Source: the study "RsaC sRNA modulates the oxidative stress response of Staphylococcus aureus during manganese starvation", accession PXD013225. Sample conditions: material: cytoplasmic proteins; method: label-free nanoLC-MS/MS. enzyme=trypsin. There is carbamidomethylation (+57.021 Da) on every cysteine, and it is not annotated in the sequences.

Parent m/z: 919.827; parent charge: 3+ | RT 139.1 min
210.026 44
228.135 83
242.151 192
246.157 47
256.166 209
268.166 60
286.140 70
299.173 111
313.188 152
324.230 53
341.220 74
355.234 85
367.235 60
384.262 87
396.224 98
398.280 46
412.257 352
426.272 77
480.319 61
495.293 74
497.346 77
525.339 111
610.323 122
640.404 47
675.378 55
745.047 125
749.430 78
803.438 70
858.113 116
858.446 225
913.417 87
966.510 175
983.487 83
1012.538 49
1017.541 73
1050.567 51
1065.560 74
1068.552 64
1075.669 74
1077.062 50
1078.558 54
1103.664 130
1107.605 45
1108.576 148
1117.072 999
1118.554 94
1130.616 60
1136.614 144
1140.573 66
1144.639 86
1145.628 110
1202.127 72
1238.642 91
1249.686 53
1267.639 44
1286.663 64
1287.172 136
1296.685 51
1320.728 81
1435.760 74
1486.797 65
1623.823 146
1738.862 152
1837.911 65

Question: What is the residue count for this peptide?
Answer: 27 amino acid residues.

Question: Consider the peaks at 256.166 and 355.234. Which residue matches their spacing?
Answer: Subtraction gives 99.068, which matches the residue mass of valine (V) (99.068).

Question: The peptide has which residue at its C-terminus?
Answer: Arginine, written R.

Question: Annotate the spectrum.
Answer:
1117.072	y21++
412.257	b5
256.166	b3
242.151	internal IQ
966.510	y8
1738.862	y16
1108.576	y21-NH3++
1623.823	y15
1136.614	y10
1287.172	y25++
610.323	internal PGIQVD
299.173	internal GIQ
525.339	b6
396.224	internal PGIQ
384.262	a5
355.234	b4
983.487	y18++
228.135	internal QV
1320.728	y12
497.346	a6
1065.560	y9
341.220	internal IQV
1435.760	y13
495.293	internal PGIQV
1202.127	y23++
803.438	y7
1837.911	y17
1068.552	y20++
367.235	internal VGIP
268.166	internal GIP
675.378	y6
1249.686	y11
246.157	y2

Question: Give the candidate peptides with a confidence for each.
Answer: AIAVGIPGIQVDGMDALAVYQATKEAR
Probability: 99%

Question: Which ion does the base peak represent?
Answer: m/z 1117.072 is identified as y21++, representing the last 21 residues (PGIQVDGMDALAVYQATKEAR), charge 2+.